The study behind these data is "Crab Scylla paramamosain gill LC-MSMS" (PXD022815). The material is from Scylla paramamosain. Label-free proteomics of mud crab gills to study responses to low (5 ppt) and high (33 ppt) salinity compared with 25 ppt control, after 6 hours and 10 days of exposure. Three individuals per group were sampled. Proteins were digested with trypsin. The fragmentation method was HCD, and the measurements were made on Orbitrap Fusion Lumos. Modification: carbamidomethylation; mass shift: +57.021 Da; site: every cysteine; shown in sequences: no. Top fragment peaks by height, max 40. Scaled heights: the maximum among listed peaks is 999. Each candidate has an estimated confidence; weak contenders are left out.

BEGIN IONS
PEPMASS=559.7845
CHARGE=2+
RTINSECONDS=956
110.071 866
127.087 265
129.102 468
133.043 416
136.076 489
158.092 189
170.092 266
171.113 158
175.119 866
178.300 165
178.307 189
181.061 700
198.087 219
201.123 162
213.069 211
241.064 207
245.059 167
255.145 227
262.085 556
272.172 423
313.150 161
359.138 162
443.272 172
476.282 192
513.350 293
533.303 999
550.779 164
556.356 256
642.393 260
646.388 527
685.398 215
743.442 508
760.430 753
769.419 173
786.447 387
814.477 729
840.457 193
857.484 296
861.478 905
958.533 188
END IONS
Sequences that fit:
  CPTNLGTTVR, probability 99%
Modified residues: only the fixed ones
Molecular formula: C45H79N15O16S
Calculated monoisotopic mass: 1117.5550 Da
Error: -0.5 ppm
Bonds covered: 7 of 9
Matched peaks:
175.119	y1
476.282	y4
533.303	y5
646.388	y6
760.430	y7
861.478	y8
958.533	y9
359.138	b3
158.092	y1-17
133.043	a1
550.779	parent-18^2
313.150	internal PTN